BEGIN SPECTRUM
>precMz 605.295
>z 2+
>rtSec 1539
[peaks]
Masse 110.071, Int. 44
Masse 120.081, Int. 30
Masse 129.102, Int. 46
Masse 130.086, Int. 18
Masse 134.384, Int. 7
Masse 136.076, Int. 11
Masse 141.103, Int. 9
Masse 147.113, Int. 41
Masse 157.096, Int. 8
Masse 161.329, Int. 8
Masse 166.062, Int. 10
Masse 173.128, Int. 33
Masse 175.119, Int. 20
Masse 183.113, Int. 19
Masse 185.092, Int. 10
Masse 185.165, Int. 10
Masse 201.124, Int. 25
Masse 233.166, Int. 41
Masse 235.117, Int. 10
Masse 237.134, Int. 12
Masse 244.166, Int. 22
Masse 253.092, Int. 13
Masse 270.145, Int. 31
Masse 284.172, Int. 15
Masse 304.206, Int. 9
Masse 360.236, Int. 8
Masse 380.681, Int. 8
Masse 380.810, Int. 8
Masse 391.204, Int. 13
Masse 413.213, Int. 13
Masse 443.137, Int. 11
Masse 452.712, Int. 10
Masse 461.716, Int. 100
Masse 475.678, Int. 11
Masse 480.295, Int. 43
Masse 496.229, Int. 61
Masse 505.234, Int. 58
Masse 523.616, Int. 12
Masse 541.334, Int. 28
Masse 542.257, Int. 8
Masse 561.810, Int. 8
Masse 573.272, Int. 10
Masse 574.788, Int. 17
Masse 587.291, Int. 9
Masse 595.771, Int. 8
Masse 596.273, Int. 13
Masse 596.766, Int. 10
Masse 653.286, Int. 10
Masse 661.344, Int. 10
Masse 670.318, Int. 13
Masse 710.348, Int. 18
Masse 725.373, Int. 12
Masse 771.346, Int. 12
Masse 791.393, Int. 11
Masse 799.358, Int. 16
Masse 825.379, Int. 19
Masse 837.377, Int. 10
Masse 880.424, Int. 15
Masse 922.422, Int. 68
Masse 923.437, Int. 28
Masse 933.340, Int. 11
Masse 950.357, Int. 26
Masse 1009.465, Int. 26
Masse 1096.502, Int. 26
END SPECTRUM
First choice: LSSPDDDPVHK
ID confidence: high, 99%
Alternative assignments: n/a
Calculated monoisotopic mass: 1208.5673 Da | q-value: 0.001 | From protein: dipeptidyl-peptidase IV (Dpp8, A6J5D8) | Species: Rattus norvegicus | Order taken from the database: P8-V9
Peak assignments: 110.071: Imm-H; 129.102: y1-H2O; 130.086: y1-NH3; 147.113: y1; 157.096: internal SP-CO; 173.128: a2; 183.113: b2-H2O; 185.092: internal SP; 201.124: b2; 237.134: internal VH; 270.145: b3-H2O; 284.172: y2; 452.712: y8-H2O 2+; 461.716: y8 2+; 480.295: y4; 496.229: y9-H2O 2+; 505.234: y9 2+; 710.348: y6; 825.379: y7; 922.422: y8; 1009.465: y9; 1096.502: y10

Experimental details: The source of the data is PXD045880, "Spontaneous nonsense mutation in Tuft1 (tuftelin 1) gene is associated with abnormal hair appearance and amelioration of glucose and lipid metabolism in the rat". The sample material stems from Rattus norvegicus. Sample details: strain: BXH6 recombinant inbred; material: liver; genotype: Tuft1 nonsense mutant. Protease used: trypsin. How were the spectra acquired? On Orbitrap Exploris 480, using HCD.